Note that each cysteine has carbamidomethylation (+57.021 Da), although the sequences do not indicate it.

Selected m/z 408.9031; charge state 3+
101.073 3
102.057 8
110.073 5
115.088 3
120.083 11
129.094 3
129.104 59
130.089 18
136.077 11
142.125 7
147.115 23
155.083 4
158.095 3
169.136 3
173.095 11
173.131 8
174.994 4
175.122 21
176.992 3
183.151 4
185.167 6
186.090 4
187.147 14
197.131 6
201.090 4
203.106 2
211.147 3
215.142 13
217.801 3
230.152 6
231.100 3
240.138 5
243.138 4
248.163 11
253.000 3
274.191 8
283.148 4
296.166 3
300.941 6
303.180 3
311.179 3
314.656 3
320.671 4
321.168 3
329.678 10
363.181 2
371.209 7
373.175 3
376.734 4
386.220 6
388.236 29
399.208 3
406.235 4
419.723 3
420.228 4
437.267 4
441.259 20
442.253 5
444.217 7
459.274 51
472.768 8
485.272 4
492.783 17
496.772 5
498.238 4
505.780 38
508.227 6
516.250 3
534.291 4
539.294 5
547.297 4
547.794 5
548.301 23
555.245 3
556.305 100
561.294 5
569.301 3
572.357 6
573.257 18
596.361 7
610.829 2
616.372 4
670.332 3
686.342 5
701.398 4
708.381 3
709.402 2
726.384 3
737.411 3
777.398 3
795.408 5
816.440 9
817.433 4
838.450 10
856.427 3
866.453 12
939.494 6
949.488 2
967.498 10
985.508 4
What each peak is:
y1 +R	175.122
y3 +PN	386.220
y5 +PL	596.361
y6^2 +R	376.734
y7^2 +E	441.259
y8^2 +E	505.780
y9^2 +T	556.305
y9^3	371.209
b2 +IT	215.142
b6	726.384
y1-17	158.095
y8-18^2	496.772
y9-18^2	547.297
y9-17^2	547.794
b2-18	197.131
b6-18	708.381
a2	187.147
internal-TEER	516.250
imm(E)	102.057
Possible identities: {"ITEERPLPNR": "99%"}
Precursor mass error: +20.6 ppm
Share of listed intensity explained: 31%
Cleavages seen: 8 of 9
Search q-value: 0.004
Protein match: DEAD-box ATP-dependent RNA helicase CshA (cshA, A0A2X0QDV6)
Residues: 433-442
Measured neutral mass: 1223.687 Da
Peptide ends: one end was not made by the enzyme
Residues whose order the peaks leave open: P8-N9

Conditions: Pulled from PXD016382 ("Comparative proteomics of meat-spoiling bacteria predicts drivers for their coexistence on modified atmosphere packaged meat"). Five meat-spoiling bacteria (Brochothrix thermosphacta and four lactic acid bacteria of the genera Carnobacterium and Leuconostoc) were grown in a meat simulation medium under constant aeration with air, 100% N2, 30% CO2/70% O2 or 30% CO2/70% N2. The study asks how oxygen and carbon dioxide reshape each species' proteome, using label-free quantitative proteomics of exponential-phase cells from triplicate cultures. Sample conditions: material: bacterial cells; medium: meat simulation medium; time: exponential growth phase. Proteins were cut into peptides with trypsin. MS instrument: Q Exactive HF-X | fragmentation: HCD.